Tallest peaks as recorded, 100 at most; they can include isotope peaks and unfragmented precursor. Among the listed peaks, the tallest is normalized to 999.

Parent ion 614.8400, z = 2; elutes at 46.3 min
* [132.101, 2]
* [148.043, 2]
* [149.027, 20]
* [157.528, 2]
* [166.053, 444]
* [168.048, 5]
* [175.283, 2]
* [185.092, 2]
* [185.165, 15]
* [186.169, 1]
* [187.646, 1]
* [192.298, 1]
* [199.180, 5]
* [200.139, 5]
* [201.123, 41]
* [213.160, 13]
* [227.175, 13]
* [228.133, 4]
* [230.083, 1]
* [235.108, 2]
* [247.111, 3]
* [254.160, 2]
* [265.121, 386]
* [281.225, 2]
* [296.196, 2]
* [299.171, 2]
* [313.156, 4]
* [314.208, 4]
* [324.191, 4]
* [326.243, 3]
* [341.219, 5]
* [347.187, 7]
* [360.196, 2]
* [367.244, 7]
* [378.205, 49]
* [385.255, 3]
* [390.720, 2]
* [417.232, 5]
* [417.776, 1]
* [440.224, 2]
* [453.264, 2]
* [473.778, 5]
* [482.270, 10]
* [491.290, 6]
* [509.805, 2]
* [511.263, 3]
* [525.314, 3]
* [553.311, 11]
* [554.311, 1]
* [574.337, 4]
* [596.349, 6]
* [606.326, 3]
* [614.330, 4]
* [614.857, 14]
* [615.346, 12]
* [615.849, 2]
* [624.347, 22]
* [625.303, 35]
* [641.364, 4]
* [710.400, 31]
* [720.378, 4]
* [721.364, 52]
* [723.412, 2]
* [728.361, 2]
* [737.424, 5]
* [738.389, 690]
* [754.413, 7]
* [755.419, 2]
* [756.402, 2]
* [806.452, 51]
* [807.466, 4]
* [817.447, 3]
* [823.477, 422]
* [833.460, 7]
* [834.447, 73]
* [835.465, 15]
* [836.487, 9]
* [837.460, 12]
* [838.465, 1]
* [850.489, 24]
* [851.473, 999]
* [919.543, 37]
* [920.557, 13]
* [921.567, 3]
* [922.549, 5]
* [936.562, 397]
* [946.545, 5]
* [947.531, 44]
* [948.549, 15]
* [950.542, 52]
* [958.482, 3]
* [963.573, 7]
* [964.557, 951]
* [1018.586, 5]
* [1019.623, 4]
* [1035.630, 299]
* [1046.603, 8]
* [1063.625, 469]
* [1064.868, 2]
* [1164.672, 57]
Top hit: LPRDAANILVM(ox), probability 0.99
Chemical formula: C53H93N15O16S
Calculated mass: 1227.6645 Da
Matched intensity: 92%
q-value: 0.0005
Taxon: Homo sapiens
Residues whose order the peaks leave open: L1-R3
Fragment assignments: 148.043 = y1-18; 166.053 = y1; 185.165 = int(LV-28); 186.169 = int(LV-28) iso1; 199.180 = int(IL-28); 200.139 = int(NI-28); 201.123 = y2-64; 213.160 = int(LV); 227.175 = int(IL); 228.133 = int(NI); 247.111 = y2-18; 254.160 = int(PR); 265.121 = y2; 299.171 = int(ANI); 314.208 = y3-64; 326.243 = int(ILV); 341.219 = int(NIL); 360.196 = y3-18; 367.244 = b3; 378.205 = y3; 417.232 = b8-18^2; 440.224 = int(PRDA); 473.778 = b9-18^2; 482.270 = b4; 491.290 = y4; 511.263 = int(PRDAA); 525.314 = a5; 553.311 = b5; 554.311 = b5 iso1; 596.349 = a6; 606.326 = precursor-17^2; 624.347 = b6; 625.303 = int(PRDAAN); 720.378 = b7-18; 721.364 = b7-17; 738.389 = b7; 823.477 = a8; 833.460 = b8-18; 834.447 = b8-17; 851.473 = b8; 936.562 = a9; 946.545 = b9-18; 947.531 = b9-17; 964.557 = b9; 1035.630 = a10; 1046.603 = b10-17; 1063.625 = b10

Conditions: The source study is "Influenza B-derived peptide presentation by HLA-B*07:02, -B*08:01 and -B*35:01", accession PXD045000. Organism of origin: Homo sapiens. Undigested sample; no protease applied. The instrument in this experiment was Q Exactive.